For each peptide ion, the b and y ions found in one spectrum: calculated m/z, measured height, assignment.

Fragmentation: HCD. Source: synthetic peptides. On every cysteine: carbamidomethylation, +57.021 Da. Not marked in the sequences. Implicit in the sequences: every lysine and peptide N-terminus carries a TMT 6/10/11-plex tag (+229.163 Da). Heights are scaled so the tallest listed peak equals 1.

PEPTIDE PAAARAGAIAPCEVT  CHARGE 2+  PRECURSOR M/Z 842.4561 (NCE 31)
120.066	0.03 (y1),
219.134	0.04 (y2),
398.260	0.09 (b2),
448.269	0.04 (b8++),
469.297	0.06 (b3),
504.811	0.11 (b9++),
508.207	0.01 (y4),
540.334	0.25 (b4),
588.856	0.08 (b11++),
605.260	0.24 (y5),
668.872	0.16 (b12++),
676.297	0.07 (y6),
696.435	0.03 (b5),
733.393	1.00 (b13++),
767.473	0.01 (b6),
782.927	0.49 (b14++),
824.494	0.02 (b7),
895.531	0.04 (b8),
1008.615	0.13 (b9),
1079.652	0.33 (b10),
1144.578	0.01 (y11),
1215.615	0.03 (y12),
1286.652	0.02 (y13),
1336.736	0.01 (b12),
1357.689	0.03 (y14),
1465.778	0.04 (b13)

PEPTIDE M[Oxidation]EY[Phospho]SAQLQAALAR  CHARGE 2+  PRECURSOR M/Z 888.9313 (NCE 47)
175.119	1.00 (y1),
246.156	0.24 (y2),
359.240	0.12 (y3),
377.206	0.06 (b1),
430.277	0.18 (y4),
501.314	0.20 (y5),
506.248	0.06 (b2),
629.373	0.11 (y6),
742.457	0.10 (y7),
836.310	0.05 (b4),
870.516	0.06 (y8),
907.347	0.04 (b5),
941.553	0.11 (y9),
1028.585	0.06 (y10),
1035.406	0.04 (b6)

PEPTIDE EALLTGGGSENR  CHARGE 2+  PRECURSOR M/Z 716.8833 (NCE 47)
175.119	0.62 (y1),
289.162	0.29 (y2),
359.213	1.00 (b1),
418.204	0.04 (y3),
430.250	0.96 (b2),
505.237	0.04 (y4),
543.334	0.75 (b3),
562.258	0.04 (y5),
619.279	0.03 (y6),
656.418	0.24 (b4),
676.301	0.11 (y7),
757.466	0.06 (b5),
777.349	0.08 (y8),
814.487	0.02 (b6),
871.509	0.03 (b7),
890.433	0.05 (y9),
928.530	0.03 (b8),
1003.517	0.04 (y10),
1074.554	0.05 (y11),
1144.605	0.01 (b10)

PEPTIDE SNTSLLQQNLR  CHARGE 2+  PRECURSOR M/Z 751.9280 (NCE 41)
175.119	1.00 (y1),
288.203	0.15 (y2),
317.202	0.23 (b1),
402.246	0.14 (y3),
431.245	0.21 (b2),
530.305	0.08 (y4),
532.293	0.30 (b3),
619.325	0.82 (b4),
658.363	0.17 (y5),
732.409	0.88 (b5),
771.447	0.12 (y6),
845.493	0.38 (b6),
884.531	0.11 (y7),
971.563	0.18 (y8),
973.552	0.22 (b7),
1072.611	0.17 (y9),
1186.654	0.13 (y10),
1328.737	0.17 (b10)

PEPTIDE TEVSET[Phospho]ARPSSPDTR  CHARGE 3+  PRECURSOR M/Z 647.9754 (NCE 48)
175.119	0.27 (y1),
276.167	1.00 (y2),
331.218	0.08 (b1),
460.260	0.24 (b2),
488.246	0.03 (y4),
559.329	0.12 (b3),
575.278	0.03 (y5),
646.361	0.08 (b4),
662.310	0.04 (y6),
759.363	0.12 (y7),
775.404	0.03 (b5)

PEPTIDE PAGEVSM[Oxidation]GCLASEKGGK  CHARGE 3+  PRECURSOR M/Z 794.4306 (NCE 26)
376.276	0.50 (y1),
398.260	0.55 (b2),
424.292	0.66 (y4++),
433.297	0.26 (y2),
455.282	0.34 (b3),
488.813	0.26 (y5++),
490.319	0.79 (y3),
532.329	0.45 (y6++),
567.848	0.34 (y7++),
584.324	1.00 (b4),
624.390	0.32 (y8++),
683.393	0.74 (b5),
704.405	0.13 (y9++),
732.916	0.37 (y10++),
770.425	0.53 (b6),
847.577	0.34 (y4),
899.484	0.08 (y13++),
917.460	0.08 (b7),
974.481	0.13 (b8),
976.619	0.24 (y5),
992.516	0.18 (y15++),
1063.651	0.63 (y6),
1134.688	0.45 (y7),
1464.824	0.21 (y10)

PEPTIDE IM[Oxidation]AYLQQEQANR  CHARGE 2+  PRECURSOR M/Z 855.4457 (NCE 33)
175.119	0.37 (y1),
289.162	0.07 (y2),
343.254	1.00 (b1),
360.199	0.11 (y3),
488.258	0.48 (y4),
490.290	0.22 (b2),
561.327	0.16 (b3),
617.300	0.11 (y5),
724.390	0.24 (b4),
745.359	0.13 (y6),
837.474	0.23 (b5),
873.417	0.24 (y7),
965.533	0.14 (b6),
986.501	0.26 (y8),
1093.591	0.05 (b7),
1149.565	0.23 (y9),
1220.602	0.25 (y10),
1222.634	0.09 (b8),
1367.637	0.09 (y11),
1535.773	0.02 (b11)

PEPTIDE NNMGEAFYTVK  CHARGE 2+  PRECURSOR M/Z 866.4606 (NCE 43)
344.213	0.78 (b1),
376.276	1.00 (y1),
458.256	0.76 (b2),
475.344	0.26 (y2),
576.392	0.22 (y3),
589.297	0.30 (b3),
646.318	0.31 (b4),
739.455	0.19 (y4),
775.361	0.71 (b5),
846.398	0.48 (b6),
886.524	0.05 (y5),
957.561	0.06 (y6),
993.466	0.16 (b7),
1156.529	0.06 (b8)